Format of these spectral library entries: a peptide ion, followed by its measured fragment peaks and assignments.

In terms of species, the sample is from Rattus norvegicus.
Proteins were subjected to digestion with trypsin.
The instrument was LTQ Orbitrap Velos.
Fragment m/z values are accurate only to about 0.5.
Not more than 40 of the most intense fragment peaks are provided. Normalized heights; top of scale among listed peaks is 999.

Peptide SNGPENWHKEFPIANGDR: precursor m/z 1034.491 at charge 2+
532.32, 53 "y5"; 742.39, 133 "y7"; 743.35, 50 "y7 iso1"; 784.44, 61;
847.78, 57; 872.57, 58; 889.43, 83 "y8"; 890.44, 74;
905.52, 81 "y15++"; 913.12, 217; 922.36, 175 "b8"; 923.21, 60 "b8 iso1";
933.67, 94; 934.45, 127; 947.88, 44; 953.63, 62;
961.73, 45; 969.58, 94; 970.50, 402; 971.55, 149;
977.18, 58; 986.22, 999; 987.00, 279; 994.48, 75;
996.86, 49; 1000.04, 69; 1012.43, 73; 1017.01, 356;
1018.20, 332; 1019.22, 159; 1025.67, 75 "precursor-H2O++"; 1146.57, 94 "y10";
1147.67, 72 "y10 iso1"; 1162.67, 60; 1179.39, 50 "b10"; 1283.54, 74 "y11";
1284.58, 91; 1326.50, 128 "b11"; 1327.63, 81 "b11 iso1"; 1536.58, 50 "b13"
Estimated confidence: very strong

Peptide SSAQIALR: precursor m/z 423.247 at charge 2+
129.01, 50; 171.03, 69; 175.02, 103 "b2 or y1"; 199.19, 46;
228.05, 66 "b3-H2O"; 288.12, 66 "y2"; 300.21, 94; 336.42, 182 "y6++";
359.22, 160 "y3"; 360.64, 66; 374.05, 133 "b4"; 379.40, 53;
405.28, 47; 406.16, 64; 414.25, 999 "precursor-H2O++"; 415.31, 109;
416.91, 59; 446.23, 61; 453.58, 93; 472.30, 122 "y4";
487.24, 149 "b5"; 489.29, 45; 492.25, 86; 514.45, 736;
528.87, 50; 545.40, 64; 546.33, 77; 558.34, 76 "b6";
562.80, 56; 578.87, 40; 600.43, 91 "y5"; 617.45, 97;
624.40, 54; 647.34, 115; 671.49, 200 "y6 or b7"; 672.43, 73;
674.43, 231; 675.29, 90; 681.34, 52; 745.43, 46
Estimated confidence: very strong